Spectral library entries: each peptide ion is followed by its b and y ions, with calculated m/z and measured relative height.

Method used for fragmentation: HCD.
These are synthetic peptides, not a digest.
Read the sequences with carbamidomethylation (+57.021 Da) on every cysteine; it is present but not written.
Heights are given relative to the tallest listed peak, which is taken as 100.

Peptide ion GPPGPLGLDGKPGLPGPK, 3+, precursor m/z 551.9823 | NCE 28
147.113	4	y1
155.081	100	b2
244.166	9	y2
252.134	8	b3
301.187	11	y3
309.156	21	b4
333.203	29	y7^2
398.240	30	y4
406.208	3	b5
425.761	16	y9^2
483.274	3	y10^2
519.293	17	b6
568.327	10	y12^2
568.345	10	y6
576.314	7	b7
665.398	85	y7
673.396	11	y14^2
689.398	9	b8
701.906	7	y15^2
750.433	18	y16^2
804.425	14	b9
850.515	4	y9
861.446	4	b10
965.541	4	y10
989.541	3	b11
1135.647	4	y12

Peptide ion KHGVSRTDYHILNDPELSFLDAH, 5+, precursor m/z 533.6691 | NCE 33
156.077	100	y1
162.095	1	b3^2
227.114	34	y2
228.116	6	y4^2
266.161	6	b2
301.650	8	y5^2
342.141	35	y3
345.166	5	y6^2
394.532	3	b10^3
401.708	3	y7^2
432.227	6	b11^3
455.225	46	y4
469.921	4	b12^3
507.936	7	b13^3
514.756	2	y9^2
522.765	1	b9^2
540.939	15	y14^3
546.278	80	b14^3
578.629	12	b15^3
591.294	38	b10^2
602.293	27	y5
621.643	11	b16^3
647.836	20	b11^2
688.348	2	b18^3
689.325	47	y6
704.378	8	b12^2
737.371	19	b19^3
761.400	9	b13^2
802.409	8	y7
810.904	5	y14^2
818.913	42	b14^2
867.440	2	b15^2
881.459	3	b8
931.961	8	b16^2
988.503	5	b17^2
1181.581	2	b10

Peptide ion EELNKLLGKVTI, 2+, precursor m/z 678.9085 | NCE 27
132.102	24	y1
233.150	79	y2
259.092	35	b2
332.218	9	y3
372.177	11	b3
460.313	12	y4
486.219	15	b4
517.334	50	y5
549.866	35	y10^2
562.837	100	b10^2
613.361	73	b11^2
614.314	15	b5
630.419	33	y6
727.398	34	b6
743.503	33	y7
840.483	60	b7
871.598	18	y8
897.504	12	b8
985.640	24	y9
1025.599	40	b9
1098.724	11	y10
1124.667	62	b10

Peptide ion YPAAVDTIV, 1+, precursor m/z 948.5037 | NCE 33
231.170	4	y2
261.123	50	b2
332.160	70	b3
403.198	100	b4
502.266	39	b5
617.293	40	b6
718.341	17	b7
831.425	5	b8

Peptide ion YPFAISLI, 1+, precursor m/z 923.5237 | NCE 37
132.102	2	y1
245.186	7	y2
261.123	93	b2
408.192	65	b3
479.229	100	b4
592.313	5	b5
679.345	4	b6
792.429	3	b7

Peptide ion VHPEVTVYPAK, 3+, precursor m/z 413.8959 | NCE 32
147.113	30	y1
158.105	2	y3^2
218.150	21	y2
237.135	56	b2
239.637	4	y4^2
315.203	100	y3
334.187	2	b3
463.230	28	b4
478.266	46	y4
562.298	18	b5
577.334	11	y5
663.346	11	b6
678.382	6	y6
762.414	2	b7

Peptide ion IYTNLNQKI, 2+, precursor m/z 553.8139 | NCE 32
132.102	4	y1
260.197	21	y2
277.155	29	b2
378.202	4	b3
388.255	8	y3
488.267	12	b8^2
492.245	7	b4
502.298	22	y4
615.382	14	y5
729.425	24	y6
830.473	100	y7
847.431	2	b7
975.526	9	b8
993.536	43	y8

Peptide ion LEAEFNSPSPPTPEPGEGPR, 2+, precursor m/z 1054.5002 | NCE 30
175.119	3	y1
243.134	24	b2
272.172	7	y2
314.171	19	b3
329.193	31	y3
443.214	19	b4
458.236	3	y4
515.257	4	y5
518.757	1	y10^2
567.283	56	y11^2
590.282	9	b5
610.799	1	y12^2
612.310	70	y6
659.325	9	y13^2
702.841	5	y14^2
704.325	7	b6
741.353	2	y7
791.357	15	b7
833.397	1	y16^2
838.405	57	y8
888.410	2	b8
939.453	7	y9
975.442	6	b9
1036.506	20	y10
1072.495	1	b10
1133.559	91	y11
1169.547	1	b11
1220.591	13	y12
1270.595	2	b12
1317.643	100	y13
1404.675	26	y14
1496.690	1	b14
1518.718	17	y15
1665.787	5	y16
1794.829	1	y17

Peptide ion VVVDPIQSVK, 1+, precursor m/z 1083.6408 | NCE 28
147.113	1	y1
199.144	3	b2
333.213	3	y3
413.239	5	b4
461.272	16	y4
510.292	4	b5
574.356	1	y5
623.376	4	b6
671.409	100	y6
751.435	7	b7
786.436	14	y7
838.467	9	b8
885.504	7	y8
937.535	5	b9
984.572	1	y9

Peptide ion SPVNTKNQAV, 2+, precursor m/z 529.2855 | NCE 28
118.086	17	y1
185.092	58	b2
189.123	24	y2
284.160	44	b3
317.182	3	y3
371.198	7	b7^2
398.203	21	b4
431.225	6	y4
435.227	23	b8^2
437.243	6	y8^2
470.746	60	b9^2
485.769	71	y9^2
499.251	19	b5
559.320	20	y5
627.346	8	b6
660.367	36	y6
741.389	10	b7
774.410	100	y7
869.448	23	b8
873.479	49	y8
940.485	14	b9

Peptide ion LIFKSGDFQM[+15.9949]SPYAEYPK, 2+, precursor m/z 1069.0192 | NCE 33
147.113	14	y1
227.175	46	b2
244.166	100	y2
374.244	13	b3
407.229	40	y3
502.339	4	b4
536.271	11	y4
589.371	16	b5
607.309	16	y5
761.419	15	b7
867.425	34	y7
882.401	20	y15^2
954.457	19	y8
955.935	23	y16^2
1036.546	5	b9
1101.492	6	y9
1229.551	5	y10
1376.619	8	y11
1548.667	5	y13
1635.700	4	y14